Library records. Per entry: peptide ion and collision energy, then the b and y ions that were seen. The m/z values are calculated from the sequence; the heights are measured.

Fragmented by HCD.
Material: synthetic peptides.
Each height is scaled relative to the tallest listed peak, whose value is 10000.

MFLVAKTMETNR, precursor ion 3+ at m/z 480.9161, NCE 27
175.119 : 300 <y1>,
279.116 : 2700 <b2>,
289.162 : 100 <y2>,
390.210 : 600 <y3>,
392.200 : 600 <b3>,
440.221 : 1500 <y7 2+>,
475.740 : 3301 <y8 2+>,
519.252 : 900 <y4>,
525.274 : 4299 <y9 2+>,
526.269 : 500 <b9 2+>,
581.816 : 10000 <y10 2+>,
650.293 : 1400 <y5>,
655.350 : 4800 <y11 2+>,
751.340 : 3501 <y6>,
879.435 : 800 <y7>,
950.472 : 1500 <y8>,
1049.541 : 300 <y9>

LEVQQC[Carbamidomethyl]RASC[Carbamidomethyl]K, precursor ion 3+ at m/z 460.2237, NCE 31
147.113 : 1000 <y1>,
243.134 : 3301 <b2>,
307.143 : 1000 <y2>,
342.202 : 100 <b3>,
391.176 : 500 <y6 2+>,
394.175 : 400 <y3>,
455.205 : 1500 <y7 2+>,
465.213 : 500 <y4>,
519.234 : 3301 <y8 2+>,
568.769 : 10000 <y9 2+>,
621.314 : 200 <y5>,
633.290 : 4900 <y10 2+>,
781.344 : 900 <y6>,
909.403 : 2000 <y7>,
1037.462 : 600 <y8>

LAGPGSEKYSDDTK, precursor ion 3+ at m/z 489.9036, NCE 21
185.128 : 1500 <b2>,
242.150 : 200 <b3>,
248.160 : 900 <y2>,
565.246 : 200 <y5>,
610.775 : 700 <b12 2+>,
613.780 : 800 <y11 2+>,
642.291 : 10000 <y12 2+>,
677.810 : 5200 <y13 2+>

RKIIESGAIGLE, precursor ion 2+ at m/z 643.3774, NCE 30
148.060 : 6602 <y1>,
261.145 : 4299 <y2>,
318.166 : 2000 <y3>,
364.227 : 200 <b6 2+>,
392.737 : 300 <b7 2+>,
398.287 : 400 <b3>,
428.256 : 3999 <b8 2+>,
431.250 : 1899 <y4>,
484.798 : 5000 <b9 2+>,
511.371 : 1000 <b4>,
513.309 : 10000 <b10 2+>,
559.309 : 100 <y6>,
569.851 : 6001 <b11 2+>,
640.414 : 2000 <b5>,
646.341 : 200 <y7>,
727.446 : 500 <b6>,
775.383 : 100 <y8>,
784.468 : 800 <b7>,
855.505 : 5698 <b8>,
968.589 : 5898 <b9>,
1025.610 : 8501 <b10>,
1138.694 : 900 <b11>